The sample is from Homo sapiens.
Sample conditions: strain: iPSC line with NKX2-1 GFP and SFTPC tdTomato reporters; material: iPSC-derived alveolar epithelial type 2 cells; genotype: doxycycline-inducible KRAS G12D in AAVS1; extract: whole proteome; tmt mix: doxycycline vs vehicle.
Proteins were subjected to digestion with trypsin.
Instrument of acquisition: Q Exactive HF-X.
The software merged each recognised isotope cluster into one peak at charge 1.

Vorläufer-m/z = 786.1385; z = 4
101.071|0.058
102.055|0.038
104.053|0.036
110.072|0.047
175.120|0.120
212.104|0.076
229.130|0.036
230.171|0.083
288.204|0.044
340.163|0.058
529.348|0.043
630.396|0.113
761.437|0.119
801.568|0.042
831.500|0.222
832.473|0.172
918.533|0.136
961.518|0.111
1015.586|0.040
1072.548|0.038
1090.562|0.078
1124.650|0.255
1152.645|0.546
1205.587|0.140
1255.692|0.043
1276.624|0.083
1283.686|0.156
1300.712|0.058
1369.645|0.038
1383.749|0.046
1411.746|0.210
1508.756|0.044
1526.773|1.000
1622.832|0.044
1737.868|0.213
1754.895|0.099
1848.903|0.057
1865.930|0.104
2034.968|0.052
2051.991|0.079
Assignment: (tmt)-EK(tmt)DSPHMQDPNQADEEAMTQIIR
P(correct): 0.99
Formula: C125[13C]8H215N35[15N]2O46S2
Mass error: -0.7 ppm
Cleavages seen: 18 of 22
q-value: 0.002
Protein's organism: Homo sapiens
What each peak is:
175.12	y1+
288.20	y2+
529.35	y4+
630.40	y5+
761.44	y6+
832.47	y7+
961.52	y8+
1090.56	y9+
1205.59	y10+
1276.62	y11+
831.50	b3+
918.53	b4+
1015.59	b5+
1152.65	b6+
1283.69	b7+
1411.75	b8+
1526.77	b9+
1737.87	b11+
1865.93	b12+
2051.99	b14+
1072.55	y9-H2O+
1508.76	b9-H2O+
1848.90	b12-NH3+
2034.97	b14-NH3+
1124.65	a6+
1255.69	a7+
1383.75	a8+
212.10	internal-PN
340.16	internal-PNQ
101.07	imm. Q
102.06	imm. E
104.05	imm. M
110.07	imm. H
230.17	intact tag